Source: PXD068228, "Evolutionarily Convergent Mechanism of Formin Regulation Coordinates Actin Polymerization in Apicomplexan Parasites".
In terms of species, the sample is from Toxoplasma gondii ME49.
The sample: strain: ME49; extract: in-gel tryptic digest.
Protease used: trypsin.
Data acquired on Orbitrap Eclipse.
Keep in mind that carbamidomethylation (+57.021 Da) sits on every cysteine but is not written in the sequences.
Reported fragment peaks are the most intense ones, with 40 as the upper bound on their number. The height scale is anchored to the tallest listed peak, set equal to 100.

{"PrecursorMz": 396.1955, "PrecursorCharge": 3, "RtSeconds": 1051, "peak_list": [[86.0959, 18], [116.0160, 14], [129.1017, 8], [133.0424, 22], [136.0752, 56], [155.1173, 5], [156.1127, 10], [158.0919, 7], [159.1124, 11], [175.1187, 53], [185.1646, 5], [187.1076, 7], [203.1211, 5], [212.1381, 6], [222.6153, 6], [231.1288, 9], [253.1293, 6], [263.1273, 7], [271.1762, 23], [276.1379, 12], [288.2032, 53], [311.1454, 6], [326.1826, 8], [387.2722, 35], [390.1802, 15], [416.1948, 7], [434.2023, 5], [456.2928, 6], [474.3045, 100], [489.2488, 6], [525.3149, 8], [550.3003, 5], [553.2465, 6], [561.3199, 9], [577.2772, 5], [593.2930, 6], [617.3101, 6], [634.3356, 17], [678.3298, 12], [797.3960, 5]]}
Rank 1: M(+15.99)KNYCSVIR 0.99
Modifications: oxidation on M1
Molecular formula: C49H83N15O15S2
Mass error: +1.0 ppm
Precursor neutral mass: 1185.565 Da
Order taken from the database: M1-K2
Peak identities: 474.3045 = y4, 136.0752 = immonium Y, 175.1187 = y1, 288.2032 = y2, 387.2722 = y3, 271.1762 = y2-NH3, 133.0424 = immonium C(cam), 86.0959 = immonium L/I, 634.3356 = y5, 390.1802 = b3, 276.1379 = b2, 159.1124 = int SV-CO, 326.1826 = b3-CH4SO, 158.0919 = y1-NH3, 187.1076 = int SV, 456.2928 = y4-H2O, 212.1381 = b2-CH4SO, 489.2488 = b4-CH4SO, 617.3101 = y5-NH3, 553.2465 = b4, 797.3960 = y6